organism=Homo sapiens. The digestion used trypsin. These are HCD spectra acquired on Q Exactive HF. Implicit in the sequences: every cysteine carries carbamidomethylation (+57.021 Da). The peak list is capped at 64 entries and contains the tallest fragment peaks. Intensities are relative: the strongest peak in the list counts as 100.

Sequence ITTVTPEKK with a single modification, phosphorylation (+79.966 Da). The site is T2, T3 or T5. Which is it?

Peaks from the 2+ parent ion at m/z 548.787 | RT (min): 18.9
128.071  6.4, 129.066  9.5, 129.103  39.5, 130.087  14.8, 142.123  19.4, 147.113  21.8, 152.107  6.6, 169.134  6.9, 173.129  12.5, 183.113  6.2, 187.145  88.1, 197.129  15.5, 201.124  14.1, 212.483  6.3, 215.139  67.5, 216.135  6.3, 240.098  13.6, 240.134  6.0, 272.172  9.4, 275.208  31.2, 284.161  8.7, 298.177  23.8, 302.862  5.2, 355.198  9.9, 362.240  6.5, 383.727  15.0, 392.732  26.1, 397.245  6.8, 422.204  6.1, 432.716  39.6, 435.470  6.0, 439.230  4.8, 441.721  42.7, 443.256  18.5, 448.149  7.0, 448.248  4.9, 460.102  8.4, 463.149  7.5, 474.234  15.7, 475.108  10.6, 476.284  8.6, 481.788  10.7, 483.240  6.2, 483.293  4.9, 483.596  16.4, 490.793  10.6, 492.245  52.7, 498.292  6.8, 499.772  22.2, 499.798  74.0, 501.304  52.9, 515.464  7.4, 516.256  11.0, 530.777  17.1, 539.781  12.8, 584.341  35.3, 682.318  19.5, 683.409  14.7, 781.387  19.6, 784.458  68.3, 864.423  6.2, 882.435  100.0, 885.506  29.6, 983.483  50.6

The location is T5: ITTVT(ph)PEKK. Localization to T5 is in line with y5 at 682.318 and y6 at 781.387; localization to T3 is not. Ion evidence (b2 at 215.139, y7++ at 441.721 and y7 at 882.435) fits T5, not T2.

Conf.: high
Fragment ions:
129.103 y1-H2O
130.087 y1-NH3
147.113 y1
173.129 int. TV-CO
183.113 int. TV-H2O
187.145 a2
197.129 b2-H2O
201.124 int. TV
215.139 b2
275.208 y2
298.177 b3-H2O
355.198 int. PEK
392.732 y7-H3PO4++
397.245 b4-H2O
432.716 y7-H2O++
441.721 y7++
443.256 y8-H3PO4++
483.240 y8-H2O++
483.293 y4-H2O
492.245 y8++
498.292 b5-H3PO4
499.798 prec-H3PO4++
501.304 y4
539.781 prec-H2O++
584.341 y5-H3PO4
682.318 y5
683.409 y6-H3PO4
781.387 y6
784.458 y7-H3PO4
864.423 y7-H2O
882.435 y7
885.506 y8-H3PO4
983.483 y8